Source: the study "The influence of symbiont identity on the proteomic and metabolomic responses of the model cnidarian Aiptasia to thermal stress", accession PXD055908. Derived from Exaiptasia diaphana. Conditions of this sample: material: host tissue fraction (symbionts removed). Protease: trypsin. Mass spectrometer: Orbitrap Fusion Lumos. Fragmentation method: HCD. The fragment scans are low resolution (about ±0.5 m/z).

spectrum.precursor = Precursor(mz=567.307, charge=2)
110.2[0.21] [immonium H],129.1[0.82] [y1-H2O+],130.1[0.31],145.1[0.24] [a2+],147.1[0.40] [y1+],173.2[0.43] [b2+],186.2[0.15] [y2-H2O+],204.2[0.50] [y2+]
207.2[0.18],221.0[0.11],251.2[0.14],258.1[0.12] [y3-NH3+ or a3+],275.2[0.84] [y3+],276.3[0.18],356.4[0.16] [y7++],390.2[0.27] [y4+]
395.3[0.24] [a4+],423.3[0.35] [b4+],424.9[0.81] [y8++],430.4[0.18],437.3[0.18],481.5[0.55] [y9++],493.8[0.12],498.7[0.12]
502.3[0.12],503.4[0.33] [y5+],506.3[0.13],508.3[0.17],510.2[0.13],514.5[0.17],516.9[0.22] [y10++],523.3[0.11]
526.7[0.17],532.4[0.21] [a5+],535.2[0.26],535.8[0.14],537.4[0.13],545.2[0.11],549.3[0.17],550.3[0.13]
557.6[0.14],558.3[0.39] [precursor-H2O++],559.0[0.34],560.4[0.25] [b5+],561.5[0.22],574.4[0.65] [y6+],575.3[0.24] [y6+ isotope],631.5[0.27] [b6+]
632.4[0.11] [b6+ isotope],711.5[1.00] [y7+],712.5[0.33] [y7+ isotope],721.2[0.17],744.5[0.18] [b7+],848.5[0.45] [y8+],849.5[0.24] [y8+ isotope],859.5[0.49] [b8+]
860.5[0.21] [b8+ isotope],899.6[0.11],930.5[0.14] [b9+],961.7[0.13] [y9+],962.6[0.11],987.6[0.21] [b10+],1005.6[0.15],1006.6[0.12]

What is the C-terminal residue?
Lysine, i.e. K.

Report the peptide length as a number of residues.
It has 11 residues.

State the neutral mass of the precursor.
A neutral mass of 1132.599 Da follows from (m/z − 1.00728) × 2.

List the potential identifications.
TALHHAIDAGK, probability 0.99